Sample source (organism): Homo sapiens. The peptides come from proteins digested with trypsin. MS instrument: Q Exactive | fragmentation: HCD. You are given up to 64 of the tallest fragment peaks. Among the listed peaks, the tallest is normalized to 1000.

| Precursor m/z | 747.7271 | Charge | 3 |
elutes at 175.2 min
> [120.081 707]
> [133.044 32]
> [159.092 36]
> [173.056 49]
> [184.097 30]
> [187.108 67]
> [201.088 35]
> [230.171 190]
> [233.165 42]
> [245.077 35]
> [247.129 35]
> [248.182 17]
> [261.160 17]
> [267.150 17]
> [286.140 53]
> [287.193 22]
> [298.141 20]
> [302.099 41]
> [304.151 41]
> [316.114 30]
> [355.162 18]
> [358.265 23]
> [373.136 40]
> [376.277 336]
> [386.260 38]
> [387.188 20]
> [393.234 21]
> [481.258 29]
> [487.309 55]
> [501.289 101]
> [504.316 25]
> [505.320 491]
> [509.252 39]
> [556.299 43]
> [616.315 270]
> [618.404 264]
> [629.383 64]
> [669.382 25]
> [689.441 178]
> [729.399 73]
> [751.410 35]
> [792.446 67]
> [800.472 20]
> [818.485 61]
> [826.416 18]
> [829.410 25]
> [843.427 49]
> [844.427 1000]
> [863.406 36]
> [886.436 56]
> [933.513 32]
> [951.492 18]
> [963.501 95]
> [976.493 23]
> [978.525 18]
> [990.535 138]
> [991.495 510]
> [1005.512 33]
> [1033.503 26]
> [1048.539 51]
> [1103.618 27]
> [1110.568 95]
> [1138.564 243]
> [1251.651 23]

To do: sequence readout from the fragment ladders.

Precursor at m/z 747.7271 and 3+, hence neutral mass 2240.159 Da.

y series, read from the C-terminus, beginning at water plus a proton (19.018):
y1 376.277: +357.259 = K(+229.16)
y2 505.320: +129.043 = E
y3 618.404: +113.084 = L/I
y4 689.441: +71.037 = A
y5 818.485: +129.044 = E
y6 933.513: +115.028 = D
y7 990.535: +57.022 = G
y8 1103.618: +113.083 = L/I
Remainder from the last y ion to MH+: 1137.55 = a gap of unknown composition

Start at 1.007 (a proton) and follow the b series from the N-terminus:
b1 287.193: +286.186 = G with the terminal +229.16
b2 386.260: +99.067 = V
b3 501.289: +115.029 = D
b4 616.315: +115.026 = D
b5 729.399: +113.084 = L/I
b6 844.427: +115.028 = D
b7 991.495: +147.068 = F
b8 1138.564: +147.069 = F
b9 1251.651: +113.087 = L/I

We match the spectrum to (tmt)-GVDDLDFFIGDEAIEK(tmt), calculated mass 2240.162 Da. The mass differences alone cannot distinguish L from I.

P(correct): 0.99
Peak assignments: 120.081: imm(F), 173.056: internal GD, 201.088: internal EA, 230.171: tag ion, 233.165: internal FI-CO, 245.077: internal DE, 261.160: internal FI, 286.140: internal IGD, 287.193: b1, 302.099: internal GDE, 316.114: internal DEA, 358.265: a2, 373.136: internal GDEA, 376.277: y1, 386.260: b2, 487.309: y2-H2O, 501.289: b3, 505.320: y2, 616.315: b4, 618.404: y3, 689.441: y4, 729.399: b5, 800.472: y5-H2O, 818.485: y5, 826.416: b6-H2O, 844.427: b6, 933.513: y6, 963.501: a7, 990.535: y7, 991.495: b7, 1103.618: y8, 1110.568: a8, 1138.564: b8, 1251.651: b9